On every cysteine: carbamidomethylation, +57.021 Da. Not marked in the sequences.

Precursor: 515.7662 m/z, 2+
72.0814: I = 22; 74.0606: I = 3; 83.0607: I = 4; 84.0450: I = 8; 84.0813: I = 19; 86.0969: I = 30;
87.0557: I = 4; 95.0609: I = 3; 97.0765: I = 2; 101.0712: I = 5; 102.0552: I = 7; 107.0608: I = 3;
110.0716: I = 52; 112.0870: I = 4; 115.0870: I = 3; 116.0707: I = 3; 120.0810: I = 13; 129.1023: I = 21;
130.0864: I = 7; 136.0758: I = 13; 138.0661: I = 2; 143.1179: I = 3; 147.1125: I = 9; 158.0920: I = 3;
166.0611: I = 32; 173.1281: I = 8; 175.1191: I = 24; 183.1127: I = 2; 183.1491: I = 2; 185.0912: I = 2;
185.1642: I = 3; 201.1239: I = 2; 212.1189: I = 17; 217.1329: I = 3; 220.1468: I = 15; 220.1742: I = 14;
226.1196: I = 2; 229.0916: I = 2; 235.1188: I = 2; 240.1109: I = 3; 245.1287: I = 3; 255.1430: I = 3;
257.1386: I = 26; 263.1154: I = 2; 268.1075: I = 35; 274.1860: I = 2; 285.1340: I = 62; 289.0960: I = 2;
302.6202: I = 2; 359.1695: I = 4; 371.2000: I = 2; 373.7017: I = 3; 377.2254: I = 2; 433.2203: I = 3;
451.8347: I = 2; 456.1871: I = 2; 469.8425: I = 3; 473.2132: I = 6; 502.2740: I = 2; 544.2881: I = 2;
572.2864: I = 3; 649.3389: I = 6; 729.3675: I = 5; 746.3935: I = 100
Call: FHPFNNVR, probability 0.98
Mods: none
Formula: C48H67N15O11
Intensity explained: 54%
Cleavages seen: 5 of 7
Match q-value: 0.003
From protein: WD repeat-containing protein, putative (PF3D7_1410300, Q8ILZ2)
Protein's organism: Plasmodium falciparum
Measured neutral mass: 1029.518 Da
Fragment assignments:
72.0814: I = 22 V immonium; 74.0606: I = 3 unknown; 83.0607: I = 4 unknown; 84.0450: I = 8 unknown; 84.0813: I = 19 unknown; 86.0969: I = 30 unknown;
87.0557: I = 4 N immonium; 95.0609: I = 3 unknown; 97.0765: I = 2 unknown; 101.0712: I = 5 unknown; 102.0552: I = 7 unknown; 107.0608: I = 3 unknown;
110.0716: I = 52 H immonium; 112.0870: I = 4 R-17 immonium; 115.0870: I = 3 unknown; 116.0707: I = 3 unknown; 120.0810: I = 13 F immonium; 129.1023: I = 21 unknown;
130.0864: I = 7 unknown; 136.0758: I = 13 unknown; 138.0661: I = 2 unknown; 143.1179: I = 3 unknown; 147.1125: I = 9 unknown; 158.0920: I = 3 y1-17;
166.0611: I = 32 unknown; 173.1281: I = 8 unknown; 175.1191: I = 24 y1; 183.1127: I = 2 unknown; 183.1491: I = 2 unknown; 185.0912: I = 2 unknown;
185.1642: I = 3 unknown; 201.1239: I = 2 unknown; 212.1189: I = 17 unknown; 217.1329: I = 3 int PF-28; 220.1468: I = 15 unknown; 220.1742: I = 14 unknown;
226.1196: I = 2 unknown; 229.0916: I = 2 int NN; 235.1188: I = 2 int HP; 240.1109: I = 3 unknown; 245.1287: I = 3 int PF; 255.1430: I = 3 unknown;
257.1386: I = 26 a2; 263.1154: I = 2 unknown; 268.1075: I = 35 unknown; 274.1860: I = 2 y2; 285.1340: I = 62 b2; 289.0960: I = 2 unknown;
302.6202: I = 2 unknown; 359.1695: I = 4 int PFN; 371.2000: I = 2 y3-17; 373.7017: I = 3 y6^2; 377.2254: I = 2 unknown; 433.2203: I = 3 unknown;
451.8347: I = 2 unknown; 456.1871: I = 2 unknown; 469.8425: I = 3 unknown; 473.2132: I = 6 int PFNN; 502.2740: I = 2 y4; 544.2881: I = 2 unknown;
572.2864: I = 3 int PFNNV; 649.3389: I = 6 y5; 729.3675: I = 5 y6-17; 746.3935: I = 100 y6

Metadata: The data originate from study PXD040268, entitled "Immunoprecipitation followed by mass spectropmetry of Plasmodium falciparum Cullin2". This one is from Plasmodium falciparum 3D7. Conditions of this sample: material: asexual blood-stage parasites (saponin-isolated); genotype: PfCullin-2-cDDHA knock-in (HA-tagged); treatment: bait PfCullin-2-HA; extract: anti-HA immunoprecipitate. Proteolysis was carried out with trypsin. Acquisition: HCD on Q Exactive HF.